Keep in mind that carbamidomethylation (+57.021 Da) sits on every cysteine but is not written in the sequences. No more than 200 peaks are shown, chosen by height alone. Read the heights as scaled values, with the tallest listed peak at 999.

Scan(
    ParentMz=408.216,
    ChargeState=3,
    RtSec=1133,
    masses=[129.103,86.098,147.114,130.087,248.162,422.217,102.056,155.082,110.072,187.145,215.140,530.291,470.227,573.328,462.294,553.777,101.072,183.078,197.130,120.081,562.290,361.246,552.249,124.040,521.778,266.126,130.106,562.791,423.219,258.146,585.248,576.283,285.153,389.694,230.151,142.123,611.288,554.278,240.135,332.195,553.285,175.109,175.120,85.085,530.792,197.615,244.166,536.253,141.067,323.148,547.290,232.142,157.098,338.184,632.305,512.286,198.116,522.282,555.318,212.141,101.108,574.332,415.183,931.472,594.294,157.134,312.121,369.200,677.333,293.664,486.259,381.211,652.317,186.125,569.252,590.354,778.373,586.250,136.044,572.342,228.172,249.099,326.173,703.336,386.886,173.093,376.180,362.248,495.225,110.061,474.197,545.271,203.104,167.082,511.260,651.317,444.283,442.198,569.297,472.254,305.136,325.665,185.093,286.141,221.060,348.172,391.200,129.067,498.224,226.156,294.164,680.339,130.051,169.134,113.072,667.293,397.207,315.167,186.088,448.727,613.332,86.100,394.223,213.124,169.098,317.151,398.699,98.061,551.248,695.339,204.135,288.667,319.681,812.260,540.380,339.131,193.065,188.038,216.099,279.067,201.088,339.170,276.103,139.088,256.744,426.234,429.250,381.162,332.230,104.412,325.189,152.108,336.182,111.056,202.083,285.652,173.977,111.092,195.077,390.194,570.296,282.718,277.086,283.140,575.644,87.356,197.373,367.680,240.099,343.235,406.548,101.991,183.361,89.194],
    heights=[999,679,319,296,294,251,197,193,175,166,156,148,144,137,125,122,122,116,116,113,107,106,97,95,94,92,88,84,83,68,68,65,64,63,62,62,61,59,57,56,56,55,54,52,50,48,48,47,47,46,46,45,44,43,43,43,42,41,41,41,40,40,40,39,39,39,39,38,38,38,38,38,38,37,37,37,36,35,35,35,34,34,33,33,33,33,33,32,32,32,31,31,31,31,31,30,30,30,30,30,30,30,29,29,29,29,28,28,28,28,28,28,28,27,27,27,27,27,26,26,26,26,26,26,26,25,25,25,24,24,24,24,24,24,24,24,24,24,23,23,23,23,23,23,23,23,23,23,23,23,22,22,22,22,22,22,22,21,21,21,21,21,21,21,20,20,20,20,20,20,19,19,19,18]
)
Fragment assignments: 147.114: y1 | 248.162: y2 | 361.246: y3 | 462.294: y4 | 590.354: y5 | 369.200: y6++ | 562.290: y9++ | 228.172: b2 | 486.259: b4 | 317.151: b5++ | 129.103: y1-H2O | 130.087: y1-NH3 | 230.151: y2-H2O | 343.235: y3-H2O | 444.283: y4-H2O | 572.342: y5-H2O | 573.328: y5-NH3 | 931.472: y8-CH4SO | 530.291: y9-CH4SO++ | 553.285: y9-H2O++ | 553.777: y9-NH3++ | 569.297: b5-CH4SO | 386.886: precursor-CH4SO+++ | 86.098: L/I immonium | 101.072: Q immonium | 101.108: K immonium | 102.056: E immonium | 130.106: y1-H2O isotope | 362.248: y3 isotope | 530.792: y9-CH4SO++ isotope | 554.278: y9-NH3++ isotope | 562.791: y9++ isotope | 570.296: b5-CH4SO isotope | 574.332: y5-NH3 isotope
Ranked matches:
1. VKEEM[Oxidation]QTLTK, 0.99
Modifications: oxidation on M5
Molecular formula: C51H91N13O19S
Calculated mass: 1221.6275 Da
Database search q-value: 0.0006
Protein: Dihydropyrimidinase (DPYS, A0A671VKB0)
Location: 204-213
Observed mass: 1221.626 Da

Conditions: Sample source (organism): Sparus aurata. Digestion was done with trypsin. The instrument used was Q Exactive.